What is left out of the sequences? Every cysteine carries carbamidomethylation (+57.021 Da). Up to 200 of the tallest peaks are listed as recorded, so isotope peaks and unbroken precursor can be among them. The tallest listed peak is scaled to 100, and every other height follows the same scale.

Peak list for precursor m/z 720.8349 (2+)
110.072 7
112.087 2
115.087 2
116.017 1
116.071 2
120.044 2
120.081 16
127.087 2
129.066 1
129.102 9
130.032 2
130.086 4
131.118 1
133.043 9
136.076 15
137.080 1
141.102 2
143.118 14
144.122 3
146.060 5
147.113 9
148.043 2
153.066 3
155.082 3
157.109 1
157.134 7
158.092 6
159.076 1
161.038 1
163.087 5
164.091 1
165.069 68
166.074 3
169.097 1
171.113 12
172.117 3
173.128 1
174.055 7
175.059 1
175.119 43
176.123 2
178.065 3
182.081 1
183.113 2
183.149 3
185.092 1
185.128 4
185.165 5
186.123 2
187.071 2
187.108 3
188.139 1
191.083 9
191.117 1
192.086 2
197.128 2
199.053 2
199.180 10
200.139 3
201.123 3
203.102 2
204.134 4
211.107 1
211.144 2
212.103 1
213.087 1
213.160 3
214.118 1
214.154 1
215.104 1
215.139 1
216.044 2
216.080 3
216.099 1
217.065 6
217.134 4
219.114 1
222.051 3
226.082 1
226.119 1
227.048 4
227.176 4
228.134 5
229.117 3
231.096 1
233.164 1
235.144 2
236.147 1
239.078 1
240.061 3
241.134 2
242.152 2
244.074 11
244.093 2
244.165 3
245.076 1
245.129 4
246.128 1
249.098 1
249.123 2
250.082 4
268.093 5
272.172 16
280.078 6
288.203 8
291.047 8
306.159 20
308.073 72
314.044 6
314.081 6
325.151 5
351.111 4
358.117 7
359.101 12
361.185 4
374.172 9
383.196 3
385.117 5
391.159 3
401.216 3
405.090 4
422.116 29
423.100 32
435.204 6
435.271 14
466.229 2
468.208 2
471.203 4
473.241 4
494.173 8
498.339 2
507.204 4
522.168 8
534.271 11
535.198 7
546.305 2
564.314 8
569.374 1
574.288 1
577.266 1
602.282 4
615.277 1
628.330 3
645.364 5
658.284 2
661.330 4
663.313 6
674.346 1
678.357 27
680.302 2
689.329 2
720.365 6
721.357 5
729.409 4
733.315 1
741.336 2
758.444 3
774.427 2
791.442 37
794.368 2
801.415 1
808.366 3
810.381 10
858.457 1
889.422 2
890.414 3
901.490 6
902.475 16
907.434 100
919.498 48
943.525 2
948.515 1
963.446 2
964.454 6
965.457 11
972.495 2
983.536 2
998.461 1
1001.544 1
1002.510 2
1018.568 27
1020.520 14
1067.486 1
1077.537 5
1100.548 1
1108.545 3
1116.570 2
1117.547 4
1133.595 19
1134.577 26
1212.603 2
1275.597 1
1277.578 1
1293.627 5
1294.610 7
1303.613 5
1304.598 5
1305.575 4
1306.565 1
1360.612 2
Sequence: M[+15.9949]CDVQLNEFLR, high, 99%
Modifications: oxidation on M1; Formula: C60H97N17O20S2; Calculated mass: 1439.6537 Da; Matched intensity: 36%; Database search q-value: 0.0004; Neutral mass: 1439.655 Da
Fragment assignments:
112.09,imm(R-NH3)
120.08,imm(F)
133.04,imm(C(cam))
157.11,y1-H2O
158.09,y1-NH3
175.12,y1
176.12,y1 13C
244.07,b2-CH4SO
245.08,b2-CH4SO 13C
280.08,a2
288.20,y2
308.07,b2
359.10,b3-CH4SO
391.16,internal-NEF
405.09,b3-H2O
423.10,b3
435.27,y3
494.17,a4
522.17,b4
546.31,y4-H2O
564.31,y4
661.33,y5-NH3
678.36,y5
791.44,y6
901.49,y7-H2O
902.48,y7-NH3
919.50,y7
1001.54,y8-NH3
1018.57,y8
1116.57,y9-NH3
1133.60,y9
1293.63,y10

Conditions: The study's record names Spodoptera frugiperda and Trichoplusia ni. Sample details: strain: Sf21; material: cells; extract: tryptic peptides, high pH reversed-phase prefractionated; method: MaxQuant Andromeda peak list, HCD FTMS. Digestion enzyme: trypsin. Processing: isotope clusters collapsed and converted to charge 1; other peaks left as measured.